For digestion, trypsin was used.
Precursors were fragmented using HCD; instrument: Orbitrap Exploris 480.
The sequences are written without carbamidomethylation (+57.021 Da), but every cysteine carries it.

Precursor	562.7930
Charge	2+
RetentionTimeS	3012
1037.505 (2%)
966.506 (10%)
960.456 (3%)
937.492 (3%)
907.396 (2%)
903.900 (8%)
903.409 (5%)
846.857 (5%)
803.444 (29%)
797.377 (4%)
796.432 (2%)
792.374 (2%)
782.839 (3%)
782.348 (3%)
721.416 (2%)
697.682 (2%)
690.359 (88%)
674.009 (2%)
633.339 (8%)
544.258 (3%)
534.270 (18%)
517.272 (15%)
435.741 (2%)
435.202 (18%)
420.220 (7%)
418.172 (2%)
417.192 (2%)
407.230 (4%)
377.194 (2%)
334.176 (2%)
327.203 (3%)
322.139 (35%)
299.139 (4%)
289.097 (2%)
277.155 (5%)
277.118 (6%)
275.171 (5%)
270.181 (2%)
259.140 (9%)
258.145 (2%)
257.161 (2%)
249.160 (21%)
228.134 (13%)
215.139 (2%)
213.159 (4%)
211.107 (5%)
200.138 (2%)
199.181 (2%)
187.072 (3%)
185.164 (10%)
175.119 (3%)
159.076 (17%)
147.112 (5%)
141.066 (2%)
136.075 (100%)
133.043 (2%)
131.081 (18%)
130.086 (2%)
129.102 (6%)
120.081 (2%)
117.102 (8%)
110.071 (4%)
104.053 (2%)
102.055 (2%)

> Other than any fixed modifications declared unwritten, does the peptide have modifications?
None to report.

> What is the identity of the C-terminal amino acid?
The residue is lysine (K).

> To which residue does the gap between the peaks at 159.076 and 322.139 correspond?
The gap amounts to 163.063; the matching residue is tyrosine (Y) at residue mass 163.063.

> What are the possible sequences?
SAYIGVVCQK (prob. 99%)

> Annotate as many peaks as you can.
147.112 y1; 275.171 y2; 435.202 y3; 534.270 y4; 633.339 y5; 690.359 y6; 803.444 y7; 966.506 y8; 159.076 b2; 322.139 b3; 129.102 y1-H2O; 130.086 y1-NH3; 257.161 y2-H2O; 258.145 y2-NH3; 417.192 y3-H2O; 418.172 y3-NH3; 141.066 b2-H2O; 960.456 b9-H2O; 131.081 a2; 249.160 int YI-CO; 270.181 int IGV; 277.155 int YI; 289.097 int CQ; 334.176 int YIG; 133.043 imm(C(cam)); 136.075 imm(Y)
Further peaks fit a co-eluting peptide: VQVILECTEHKDSGMPGTSR, charge 4, m/z 561.77; its peaks: 175.119 y1; 228.134 b2; 327.203 b3; 420.220 y4; 517.272 y5; 907.396 y9